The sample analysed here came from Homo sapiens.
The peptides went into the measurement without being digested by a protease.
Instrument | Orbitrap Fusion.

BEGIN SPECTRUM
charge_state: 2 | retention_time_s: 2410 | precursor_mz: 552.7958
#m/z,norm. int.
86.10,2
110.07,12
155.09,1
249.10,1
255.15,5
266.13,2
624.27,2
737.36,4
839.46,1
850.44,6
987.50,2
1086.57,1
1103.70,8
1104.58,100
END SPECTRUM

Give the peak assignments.
86.10 is immonium L/I, 110.07 is immonium H, 249.10 is b2-NH3, 255.15 is y2, 266.13 is b2, 624.27 is b5, 737.36 is b6, 839.46 is y7, 850.44 is b7, 987.50 is b8, 1104.58 is precursor

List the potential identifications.
* HQETQLIHV: 99%

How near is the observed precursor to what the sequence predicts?
Error +4.2 ppm vs. calculated m/z 552.7935.

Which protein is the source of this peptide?
Sorting nexin-8 (SNX8, Q9Y5X2), residues 398 to 406.

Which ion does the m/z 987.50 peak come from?
Peak at m/z 987.50, assigned b8: the first 8 residues (HQETQLIH), charge 1+.